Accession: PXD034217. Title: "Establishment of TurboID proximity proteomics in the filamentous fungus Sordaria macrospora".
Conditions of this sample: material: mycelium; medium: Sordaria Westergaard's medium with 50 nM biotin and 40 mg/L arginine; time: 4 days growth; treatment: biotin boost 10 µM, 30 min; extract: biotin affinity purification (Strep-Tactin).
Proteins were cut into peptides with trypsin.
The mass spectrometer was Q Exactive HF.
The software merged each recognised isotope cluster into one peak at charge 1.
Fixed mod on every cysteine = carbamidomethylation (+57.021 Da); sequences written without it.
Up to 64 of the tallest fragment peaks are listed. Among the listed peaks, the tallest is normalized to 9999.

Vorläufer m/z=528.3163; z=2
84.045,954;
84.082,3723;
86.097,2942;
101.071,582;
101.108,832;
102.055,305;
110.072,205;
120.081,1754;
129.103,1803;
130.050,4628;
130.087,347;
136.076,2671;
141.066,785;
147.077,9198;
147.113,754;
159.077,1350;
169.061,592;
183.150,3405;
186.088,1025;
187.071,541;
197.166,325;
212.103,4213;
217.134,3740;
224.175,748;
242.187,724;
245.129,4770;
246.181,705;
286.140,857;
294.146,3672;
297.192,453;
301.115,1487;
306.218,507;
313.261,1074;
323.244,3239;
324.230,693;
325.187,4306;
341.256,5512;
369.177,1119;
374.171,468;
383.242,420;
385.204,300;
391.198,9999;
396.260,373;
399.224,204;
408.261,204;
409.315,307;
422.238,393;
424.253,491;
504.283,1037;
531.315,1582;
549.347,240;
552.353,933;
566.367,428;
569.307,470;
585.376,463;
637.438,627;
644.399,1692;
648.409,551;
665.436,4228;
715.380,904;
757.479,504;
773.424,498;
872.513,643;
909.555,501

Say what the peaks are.
147.077 [y1], 294.146 [y2], 391.198 [y3], 504.283 [y4], 715.380 [y6], 242.187 [b2], 341.256 [b3], 552.353 [b5], 665.436 [b6], 909.555 [b8], 130.050 [y1-NH3], 374.171 [y3-NH3], 224.175 [b2-H2O], 323.244 [b3-H2O], 324.230 [b3-NH3], 648.409 [b6-NH3], 101.108 [a1], 313.261 [a3], 637.438 [a6], 212.103 [internal PN], 217.134 [internal PF-CO], 245.129 [internal PF], 325.187 [internal PNI], 422.238 [internal PNIP], 424.253 [internal LVPN], 569.307 [internal PNIPF], 84.045 [imm Q-NH3], 84.082 [imm K-NH3], 86.097 [imm L/I], 101.071 [imm Q], 120.081 [imm F]

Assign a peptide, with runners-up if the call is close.
KLVPNIPFQ
How sure: confident

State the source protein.
Pyruvate carboxylase (SMACR_05967, A0A8S8ZUM7), residues 605 to 613.

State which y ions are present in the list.
y1, y2, y3, y4 and y6.